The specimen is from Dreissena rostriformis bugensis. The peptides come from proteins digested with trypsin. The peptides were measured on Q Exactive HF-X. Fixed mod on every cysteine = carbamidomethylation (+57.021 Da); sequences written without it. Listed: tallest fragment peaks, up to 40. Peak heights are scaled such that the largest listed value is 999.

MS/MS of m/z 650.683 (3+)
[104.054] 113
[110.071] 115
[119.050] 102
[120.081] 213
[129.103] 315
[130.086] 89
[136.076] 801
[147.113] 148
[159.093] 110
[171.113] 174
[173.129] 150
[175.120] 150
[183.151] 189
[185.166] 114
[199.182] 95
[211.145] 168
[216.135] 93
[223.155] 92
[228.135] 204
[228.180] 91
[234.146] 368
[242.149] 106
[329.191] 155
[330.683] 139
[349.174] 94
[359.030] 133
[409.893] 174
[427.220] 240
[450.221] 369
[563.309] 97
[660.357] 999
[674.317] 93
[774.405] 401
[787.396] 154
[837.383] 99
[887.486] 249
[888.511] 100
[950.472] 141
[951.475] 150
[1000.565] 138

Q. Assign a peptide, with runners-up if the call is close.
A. IGIGSLDMYILNPITDSK 99%

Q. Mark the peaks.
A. {"147.113": "y1+", "234.146": "y2+", "349.174": "y3+", "450.221": "y4+", "563.309": "y5+", "660.357": "y6+", "330.683": "y6++", "774.405": "y7+", "887.486": "y8+", "1000.565": "y9+", "171.113": "b2+", "787.396": "b8+", "950.472": "b9+", "129.103": "y1-H2O+", "130.086": "y1-NH3+", "216.135": "y2-H2O+", "183.151": "PI-CO internal", "211.145": "PI internal", "228.135": "LN internal", "427.220": "PITD internal", "104.054": "imm. M", "136.076": "imm. Y", "951.475": "b9+ iso1"}

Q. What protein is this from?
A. Microtubule-associated protein futsch (DPMN_103399, A0A9D4H9P8, Dreissena polymorpha), residues 348 to 365.

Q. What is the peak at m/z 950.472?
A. The signal at m/z 950.472 corresponds to b9+, namely the first 9 residues (IGIGSLDMY), charge 1+.